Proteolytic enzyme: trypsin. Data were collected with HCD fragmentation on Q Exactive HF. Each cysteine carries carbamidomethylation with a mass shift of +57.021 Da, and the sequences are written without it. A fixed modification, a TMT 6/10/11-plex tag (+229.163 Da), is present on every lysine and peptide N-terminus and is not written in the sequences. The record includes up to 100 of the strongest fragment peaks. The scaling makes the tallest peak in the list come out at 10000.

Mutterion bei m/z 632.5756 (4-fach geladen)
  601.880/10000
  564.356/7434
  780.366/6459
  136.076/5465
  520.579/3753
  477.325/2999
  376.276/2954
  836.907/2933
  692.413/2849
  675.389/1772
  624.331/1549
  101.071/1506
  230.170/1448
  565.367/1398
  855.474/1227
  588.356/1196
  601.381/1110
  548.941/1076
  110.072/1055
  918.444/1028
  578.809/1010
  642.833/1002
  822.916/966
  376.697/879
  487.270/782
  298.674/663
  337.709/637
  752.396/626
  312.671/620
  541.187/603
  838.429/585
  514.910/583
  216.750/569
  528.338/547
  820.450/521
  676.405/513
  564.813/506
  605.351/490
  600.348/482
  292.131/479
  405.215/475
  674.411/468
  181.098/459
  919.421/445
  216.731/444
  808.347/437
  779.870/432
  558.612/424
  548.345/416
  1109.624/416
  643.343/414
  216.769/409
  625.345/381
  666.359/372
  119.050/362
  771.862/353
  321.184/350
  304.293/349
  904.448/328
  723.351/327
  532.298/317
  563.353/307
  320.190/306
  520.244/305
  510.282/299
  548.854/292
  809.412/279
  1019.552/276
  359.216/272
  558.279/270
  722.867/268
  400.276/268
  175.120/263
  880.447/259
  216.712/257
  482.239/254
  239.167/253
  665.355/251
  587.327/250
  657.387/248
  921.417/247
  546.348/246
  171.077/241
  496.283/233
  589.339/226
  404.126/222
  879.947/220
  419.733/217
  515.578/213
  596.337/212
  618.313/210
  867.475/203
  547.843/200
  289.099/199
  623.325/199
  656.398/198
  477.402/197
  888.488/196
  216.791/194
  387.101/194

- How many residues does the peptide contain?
  The peptide is 18 residues long.

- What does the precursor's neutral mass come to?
  Using (m/z − 1.00728) × 4, the mass is 2526.273 Da.

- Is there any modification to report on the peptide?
  No, none to report.

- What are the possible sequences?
  EAGHQGPLHQCDIYQSTK, 0.99

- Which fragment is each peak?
  101.071 imm Q
110.072 imm H
136.076 imm Y
230.170 tag ion
239.167 y2++
289.099 internal QC
292.131 internal YQ
312.671 b4++
337.709 y4-H2O++
359.216 b1+
376.276 y1+
376.697 b5++
404.126 internal QCD
405.215 b6++
419.733 y5-NH3++
477.325 y2+
482.239 b11+++
487.270 b3+
510.282 b8++
520.244 internal DIYQ
520.579 b12+++
541.187 internal HQCD
546.348 y3-H2O+
558.279 b13+++
558.612 b13+++ 13C
564.356 y3+
578.809 b9++
596.337 a4+
624.331 b4+
642.833 b10++
674.411 y4-H2O+
675.389 y4-NH3+
692.413 y4+
752.396 b5+
771.862 b12-NH3++
780.366 b12++
809.412 b6+
836.907 b13++
855.474 y5+
879.947 y13-NH3++
880.447 y13-NH3++ 13C
918.444 b14++
1019.552 b8+

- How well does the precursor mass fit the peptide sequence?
  The calculated value is m/z 632.5746, and the resulting error is +1.7 ppm.

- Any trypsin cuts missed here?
  None.

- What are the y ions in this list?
  y1, y2, y3, y4 and y5.

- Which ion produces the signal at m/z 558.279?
  The signal at m/z 558.279 corresponds to b13+++, namely the first 13 residues (EAGHQGPLHQCDI), charge 3+.